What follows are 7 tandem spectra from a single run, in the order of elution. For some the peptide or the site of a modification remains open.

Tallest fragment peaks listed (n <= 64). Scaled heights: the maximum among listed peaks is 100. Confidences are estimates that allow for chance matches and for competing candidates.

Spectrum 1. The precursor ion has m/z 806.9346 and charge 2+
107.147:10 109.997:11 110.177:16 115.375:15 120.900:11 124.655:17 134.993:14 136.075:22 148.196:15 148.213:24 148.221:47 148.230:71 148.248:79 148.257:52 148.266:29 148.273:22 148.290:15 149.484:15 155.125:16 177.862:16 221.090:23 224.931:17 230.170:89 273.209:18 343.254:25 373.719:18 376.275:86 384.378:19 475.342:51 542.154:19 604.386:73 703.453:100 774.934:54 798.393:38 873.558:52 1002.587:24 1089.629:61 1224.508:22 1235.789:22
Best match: none found

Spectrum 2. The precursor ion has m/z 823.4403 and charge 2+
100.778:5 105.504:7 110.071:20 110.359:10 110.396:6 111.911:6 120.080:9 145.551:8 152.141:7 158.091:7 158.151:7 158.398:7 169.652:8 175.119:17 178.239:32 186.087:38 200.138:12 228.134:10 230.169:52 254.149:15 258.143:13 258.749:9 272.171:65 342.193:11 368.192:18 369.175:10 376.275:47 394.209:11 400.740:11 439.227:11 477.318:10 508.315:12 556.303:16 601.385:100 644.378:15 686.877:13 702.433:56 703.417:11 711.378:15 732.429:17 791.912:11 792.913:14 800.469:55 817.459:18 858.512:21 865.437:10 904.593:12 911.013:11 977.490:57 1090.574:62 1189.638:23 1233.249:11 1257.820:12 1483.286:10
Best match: not identified

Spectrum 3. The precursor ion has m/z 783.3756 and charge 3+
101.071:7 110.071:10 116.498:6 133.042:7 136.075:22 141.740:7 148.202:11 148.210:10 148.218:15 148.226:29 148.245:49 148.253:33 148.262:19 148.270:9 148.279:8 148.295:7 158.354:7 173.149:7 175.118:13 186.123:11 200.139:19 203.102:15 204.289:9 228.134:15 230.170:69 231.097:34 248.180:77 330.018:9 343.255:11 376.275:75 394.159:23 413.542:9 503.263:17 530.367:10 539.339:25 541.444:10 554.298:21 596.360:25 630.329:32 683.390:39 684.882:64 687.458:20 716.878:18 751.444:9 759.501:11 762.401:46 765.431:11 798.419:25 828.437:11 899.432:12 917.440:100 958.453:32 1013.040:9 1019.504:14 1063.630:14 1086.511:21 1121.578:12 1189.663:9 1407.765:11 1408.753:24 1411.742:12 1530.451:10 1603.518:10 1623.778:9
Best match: no peptide assigned

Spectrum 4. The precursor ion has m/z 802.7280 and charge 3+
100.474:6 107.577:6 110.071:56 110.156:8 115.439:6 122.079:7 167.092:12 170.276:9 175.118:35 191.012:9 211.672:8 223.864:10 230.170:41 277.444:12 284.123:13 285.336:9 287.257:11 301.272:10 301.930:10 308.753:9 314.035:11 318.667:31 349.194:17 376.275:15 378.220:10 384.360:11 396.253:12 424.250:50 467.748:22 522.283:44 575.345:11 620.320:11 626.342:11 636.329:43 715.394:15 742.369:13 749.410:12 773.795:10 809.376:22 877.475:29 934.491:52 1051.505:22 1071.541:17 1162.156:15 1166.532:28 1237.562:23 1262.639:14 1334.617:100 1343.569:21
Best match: no confident match
Seems to contain ions of: [+229.1629]-GHPDLQGHPADEIFESVGDR (3+, m/z 802.40): y1 175.118, b2 424.250, b4 636.329, b5 749.410, y7 809.376, b6 877.475, b7 934.491, y9 1051.505, y10 1166.532, y11 1237.562, y12 1334.617

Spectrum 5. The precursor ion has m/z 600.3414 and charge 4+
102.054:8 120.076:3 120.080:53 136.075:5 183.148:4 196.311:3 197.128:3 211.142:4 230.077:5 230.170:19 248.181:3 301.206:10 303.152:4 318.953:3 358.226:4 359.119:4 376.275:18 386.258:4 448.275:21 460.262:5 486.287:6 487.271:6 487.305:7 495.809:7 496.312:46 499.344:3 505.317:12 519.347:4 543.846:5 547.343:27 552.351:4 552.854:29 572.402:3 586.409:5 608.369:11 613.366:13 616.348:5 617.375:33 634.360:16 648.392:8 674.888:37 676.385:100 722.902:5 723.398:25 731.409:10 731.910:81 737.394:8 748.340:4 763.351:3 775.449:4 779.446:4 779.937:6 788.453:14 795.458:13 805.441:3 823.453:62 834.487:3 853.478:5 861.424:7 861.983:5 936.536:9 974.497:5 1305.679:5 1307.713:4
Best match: unassigned

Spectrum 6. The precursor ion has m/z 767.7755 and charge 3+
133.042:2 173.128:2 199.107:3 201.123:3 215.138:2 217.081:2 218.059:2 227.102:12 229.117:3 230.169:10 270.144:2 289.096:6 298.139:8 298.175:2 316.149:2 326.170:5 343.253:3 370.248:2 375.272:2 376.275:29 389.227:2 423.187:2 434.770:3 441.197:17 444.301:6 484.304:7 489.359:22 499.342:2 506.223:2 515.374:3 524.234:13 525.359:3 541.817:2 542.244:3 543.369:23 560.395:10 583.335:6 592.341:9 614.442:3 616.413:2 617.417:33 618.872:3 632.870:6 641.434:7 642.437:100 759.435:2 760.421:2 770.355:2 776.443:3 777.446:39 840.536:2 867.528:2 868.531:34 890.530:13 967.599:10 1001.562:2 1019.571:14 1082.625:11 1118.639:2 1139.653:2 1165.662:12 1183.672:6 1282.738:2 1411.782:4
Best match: unknown

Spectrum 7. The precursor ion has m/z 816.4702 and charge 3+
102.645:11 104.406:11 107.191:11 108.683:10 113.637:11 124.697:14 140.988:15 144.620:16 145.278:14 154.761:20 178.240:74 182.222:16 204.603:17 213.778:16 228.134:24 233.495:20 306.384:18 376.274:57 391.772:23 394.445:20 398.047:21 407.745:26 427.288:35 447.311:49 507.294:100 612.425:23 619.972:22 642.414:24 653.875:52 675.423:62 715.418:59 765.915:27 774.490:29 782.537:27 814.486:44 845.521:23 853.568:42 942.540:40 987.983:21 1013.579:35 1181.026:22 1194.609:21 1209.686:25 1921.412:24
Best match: unidentified
Seems to contain ions of: [+229.1629]-SGELVVQALEQFAAVVEAK[+229.1629] (3+, m/z 816.13): y1 376.274, y2 447.311, y4 675.423, b5 715.418, y5 774.490, b6 814.486, b7 942.540, b8 1013.579

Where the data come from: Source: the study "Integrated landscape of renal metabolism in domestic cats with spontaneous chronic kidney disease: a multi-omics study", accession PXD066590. The sample derives from Felis catus. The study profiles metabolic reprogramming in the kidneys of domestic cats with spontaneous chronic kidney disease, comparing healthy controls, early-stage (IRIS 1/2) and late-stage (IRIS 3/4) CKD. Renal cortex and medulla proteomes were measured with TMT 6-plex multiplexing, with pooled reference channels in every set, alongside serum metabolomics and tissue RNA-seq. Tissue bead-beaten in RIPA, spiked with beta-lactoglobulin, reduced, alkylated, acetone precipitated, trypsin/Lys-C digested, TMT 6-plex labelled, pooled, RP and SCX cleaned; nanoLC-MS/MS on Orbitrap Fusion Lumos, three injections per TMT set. Sample details: material: kidney cortex. The proteins were cleaved with trypsin. Analysis was carried out on Orbitrap Fusion Lumos.